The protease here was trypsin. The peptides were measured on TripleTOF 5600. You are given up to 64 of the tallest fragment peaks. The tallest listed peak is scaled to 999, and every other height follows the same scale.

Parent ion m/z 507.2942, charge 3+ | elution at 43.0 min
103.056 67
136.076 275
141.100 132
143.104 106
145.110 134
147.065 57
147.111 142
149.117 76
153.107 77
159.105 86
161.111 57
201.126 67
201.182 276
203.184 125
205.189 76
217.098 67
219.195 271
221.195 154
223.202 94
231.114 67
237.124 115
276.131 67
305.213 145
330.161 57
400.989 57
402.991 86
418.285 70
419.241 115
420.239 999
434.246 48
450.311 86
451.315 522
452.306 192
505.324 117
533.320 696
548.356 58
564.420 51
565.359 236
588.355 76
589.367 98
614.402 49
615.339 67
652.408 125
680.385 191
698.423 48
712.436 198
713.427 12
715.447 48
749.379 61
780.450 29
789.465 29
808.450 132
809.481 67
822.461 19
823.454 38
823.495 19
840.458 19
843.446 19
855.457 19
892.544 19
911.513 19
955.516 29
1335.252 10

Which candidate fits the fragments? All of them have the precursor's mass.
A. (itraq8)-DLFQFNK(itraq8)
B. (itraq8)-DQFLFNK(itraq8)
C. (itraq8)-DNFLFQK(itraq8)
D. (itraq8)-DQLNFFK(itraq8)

The answer is A. For the b and y ions, the match counts are 8 for A, 6 for B, 2 for C and 2 for D.

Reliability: confident
Peaks accounted for:
ion	m/z
b1	420.239
b2	533.320
y1	451.315
y2	565.359
y3	712.436
b3	680.385
tag ion	305.213
b4	808.450
a2	505.324
int(FQ)	276.131
y4-NH3	823.454
a4	780.450
b5	955.516